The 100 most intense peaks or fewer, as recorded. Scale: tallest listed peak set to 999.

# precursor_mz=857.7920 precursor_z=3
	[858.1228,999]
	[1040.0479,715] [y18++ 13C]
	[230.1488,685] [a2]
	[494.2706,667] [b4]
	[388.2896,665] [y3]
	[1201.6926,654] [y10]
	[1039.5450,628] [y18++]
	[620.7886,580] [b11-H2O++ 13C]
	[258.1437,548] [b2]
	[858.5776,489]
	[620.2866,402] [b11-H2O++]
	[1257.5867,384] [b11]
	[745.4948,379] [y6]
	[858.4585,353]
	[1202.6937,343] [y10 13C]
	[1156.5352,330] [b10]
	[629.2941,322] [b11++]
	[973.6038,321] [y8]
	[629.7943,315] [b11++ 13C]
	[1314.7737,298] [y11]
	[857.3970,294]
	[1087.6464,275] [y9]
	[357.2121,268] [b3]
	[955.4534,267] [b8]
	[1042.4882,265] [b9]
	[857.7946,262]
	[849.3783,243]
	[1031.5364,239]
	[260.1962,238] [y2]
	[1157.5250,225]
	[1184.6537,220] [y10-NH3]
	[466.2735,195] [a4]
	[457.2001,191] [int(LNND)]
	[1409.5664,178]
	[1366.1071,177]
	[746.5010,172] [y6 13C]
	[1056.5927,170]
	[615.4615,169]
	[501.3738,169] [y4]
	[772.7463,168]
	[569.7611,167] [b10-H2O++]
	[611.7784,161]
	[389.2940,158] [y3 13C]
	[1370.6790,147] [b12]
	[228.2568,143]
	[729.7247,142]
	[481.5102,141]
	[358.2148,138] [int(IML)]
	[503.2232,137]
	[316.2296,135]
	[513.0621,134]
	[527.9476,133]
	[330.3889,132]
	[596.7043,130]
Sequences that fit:
  [+57.0215]-SIVHPSYNSNTLNNDIMLIKLK: 0.70
Observed mass: 2570.354 Da

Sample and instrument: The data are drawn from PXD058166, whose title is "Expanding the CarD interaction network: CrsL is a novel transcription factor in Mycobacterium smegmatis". Biological source: Mycolicibacterium smegmatis. Experimental condition: material: cells; genotype: ApeB-FLAG; treatment: anhydrotetracycline induction; dose: 10 ng/mL anhydrotetracycline; time: stationary phase (24 h); medium: Middlebrook 7H9 with 0.2% glycerol and 0.05% Tween 80; extract: anti-FLAG immunoprecipitation eluate. The protease used was trypsin. Fragmentation by HCD; spectra measured on Orbitrap Fusion Lumos.